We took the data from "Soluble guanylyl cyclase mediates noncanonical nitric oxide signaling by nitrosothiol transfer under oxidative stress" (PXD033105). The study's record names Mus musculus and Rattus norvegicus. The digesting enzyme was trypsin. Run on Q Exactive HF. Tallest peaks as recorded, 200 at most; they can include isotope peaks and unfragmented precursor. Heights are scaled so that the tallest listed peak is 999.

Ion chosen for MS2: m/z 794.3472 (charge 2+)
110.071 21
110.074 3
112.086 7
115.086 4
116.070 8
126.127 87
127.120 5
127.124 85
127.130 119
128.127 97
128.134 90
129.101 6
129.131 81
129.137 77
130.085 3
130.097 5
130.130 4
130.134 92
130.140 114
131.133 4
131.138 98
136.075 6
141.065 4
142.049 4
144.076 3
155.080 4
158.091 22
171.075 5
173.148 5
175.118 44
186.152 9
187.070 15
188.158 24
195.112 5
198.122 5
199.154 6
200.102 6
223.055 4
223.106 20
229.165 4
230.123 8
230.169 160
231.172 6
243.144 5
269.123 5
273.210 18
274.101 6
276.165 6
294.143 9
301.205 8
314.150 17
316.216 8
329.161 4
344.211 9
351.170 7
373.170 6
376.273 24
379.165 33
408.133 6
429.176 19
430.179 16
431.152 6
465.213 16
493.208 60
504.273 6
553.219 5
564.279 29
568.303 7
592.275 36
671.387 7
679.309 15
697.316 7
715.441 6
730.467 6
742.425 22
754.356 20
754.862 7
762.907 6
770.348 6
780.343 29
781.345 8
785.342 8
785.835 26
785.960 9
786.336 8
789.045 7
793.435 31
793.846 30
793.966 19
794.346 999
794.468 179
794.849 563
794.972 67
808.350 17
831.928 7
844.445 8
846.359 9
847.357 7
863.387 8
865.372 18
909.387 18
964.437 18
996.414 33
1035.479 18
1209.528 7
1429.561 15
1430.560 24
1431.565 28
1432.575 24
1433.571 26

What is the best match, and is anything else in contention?
[+229.1629]-C[+45.9877]NVSEGVAQC[+45.9877]TR
Confidence in the match: 0.99

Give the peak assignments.
175.118	y1
276.165	y2
553.219	y4
780.343	y7
909.387	y8
996.414	y9
1209.528	y11
379.165	b1
493.208	b2
592.275	b3
679.309	b4
808.350	b5
865.372	b6
964.437	b7
1035.479	b8
158.091	y1-NH3
408.133	y3-NH3
351.170	a1
465.213	a2
564.279	a3
785.342	p-H2O++
785.835	p-NH3++
794.346	p++
274.101	int(SEG)
373.170	int(VSEG)
112.086	imm. R-NH3
230.169	whole tag
126.127	reporter
127.120	reporter
127.124	reporter
127.130	reporter
128.127	reporter
128.134	reporter
129.131	reporter
129.137	reporter
130.130	reporter
130.134	reporter
130.140	reporter
131.133	reporter
131.138	reporter
231.172	whole tag isotope
781.345	y7 isotope
786.336	p-NH3++ isotope
794.849	p++ isotope

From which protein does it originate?
Triosephosphate isomerase (Tpi1, P48500, Rattus norvegicus), residues 195 to 206; number of other genes with the same peptide: 2.